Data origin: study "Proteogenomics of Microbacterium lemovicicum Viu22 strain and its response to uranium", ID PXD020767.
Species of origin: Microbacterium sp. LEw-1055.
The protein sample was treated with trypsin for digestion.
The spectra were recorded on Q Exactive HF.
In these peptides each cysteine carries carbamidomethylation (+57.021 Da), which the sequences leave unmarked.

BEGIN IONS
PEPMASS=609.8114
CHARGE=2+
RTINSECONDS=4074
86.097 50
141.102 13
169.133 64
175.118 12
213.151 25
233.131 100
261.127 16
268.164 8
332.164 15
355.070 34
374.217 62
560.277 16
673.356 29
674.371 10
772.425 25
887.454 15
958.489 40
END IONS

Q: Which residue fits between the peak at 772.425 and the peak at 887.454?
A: Gap: 115.029 | Match: aspartate (D) | Residue mass: 115.027

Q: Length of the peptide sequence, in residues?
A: It has 12 residues.

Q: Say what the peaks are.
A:
  175.118 y1
  374.217 y4
  560.277 y6
  673.356 y7
  772.425 y8
  887.454 y9
  958.489 y10
  261.127 b2
  332.164 b3
  268.164 b3-CH4SO
  233.131 a2
  86.097 L/I immonium

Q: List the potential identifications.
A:
* M[+15.9949]IADVLADAGAR (99%)

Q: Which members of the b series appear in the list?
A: b2 and b3.

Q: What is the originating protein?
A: Ribosome-recycling factor (frr, A0A2T7W604, Microbacterium testaceum), residues 1 to 12.